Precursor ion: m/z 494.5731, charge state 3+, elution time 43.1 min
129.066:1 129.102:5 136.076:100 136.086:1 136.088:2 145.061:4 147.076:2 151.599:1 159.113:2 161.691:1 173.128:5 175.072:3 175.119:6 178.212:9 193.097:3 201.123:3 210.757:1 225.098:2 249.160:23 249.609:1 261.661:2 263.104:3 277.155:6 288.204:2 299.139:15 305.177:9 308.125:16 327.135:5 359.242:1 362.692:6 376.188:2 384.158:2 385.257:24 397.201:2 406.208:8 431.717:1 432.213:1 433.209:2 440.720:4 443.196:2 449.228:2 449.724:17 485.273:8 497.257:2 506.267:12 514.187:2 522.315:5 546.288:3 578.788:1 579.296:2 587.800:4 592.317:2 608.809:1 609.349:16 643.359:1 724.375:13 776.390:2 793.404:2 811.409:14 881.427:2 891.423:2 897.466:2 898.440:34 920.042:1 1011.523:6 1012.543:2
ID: SGYYLSSN(deam)SHPLR
Certainty: near certain, 99%
Runners-up: none
PTMs: deamidation on N8; Chemical formula: C65H96N18O22; Calculated monoisotopic mass: 1480.6947 Da; Bonds covered: 11 of 12; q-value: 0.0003
Fragment annotation: imm Y at 136.076, y8 at 898.440, y3 at 385.257, internal-YL-28 at 249.160, y8^2 at 449.724, y5 at 609.349, b3 at 308.125, internal-YY-28 at 299.139, y7 at 811.409, y6 at 724.375, y9^2 at 506.267, y5^2 at 305.177, y7^2 at 406.208, y1 at 175.119, y9 at 1011.523, internal-YL at 277.155, y6^2 at 362.692, y4 at 522.315, internal-YY at 327.135, internal-LS-28 at 173.128, y10^2 at 587.800, b2 at 145.061, y8-18^2 at 440.720, internal-LS at 201.123, internal-SS at 175.072, internal-SH at 225.098, y4^2 at 261.661, y9-18^2 at 497.257, y7-18^2 at 397.201, internal-SS-28 at 147.076, y5-17 at 592.317, y2 at 288.204, internal-GYY at 384.158, y7-18 at 793.404, y10-18^2 at 578.788

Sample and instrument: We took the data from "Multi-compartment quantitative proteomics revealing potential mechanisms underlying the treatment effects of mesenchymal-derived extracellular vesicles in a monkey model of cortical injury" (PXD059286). Species sampled: Macaca mulatta. Conditions of this sample: material: depleted plasma; health: cortical injury of primary motor cortex; time: 14 days after injury (before second infusion). Enzyme: trypsin. MS2 spectra: HCD, acquired on Orbitrap Fusion Lumos.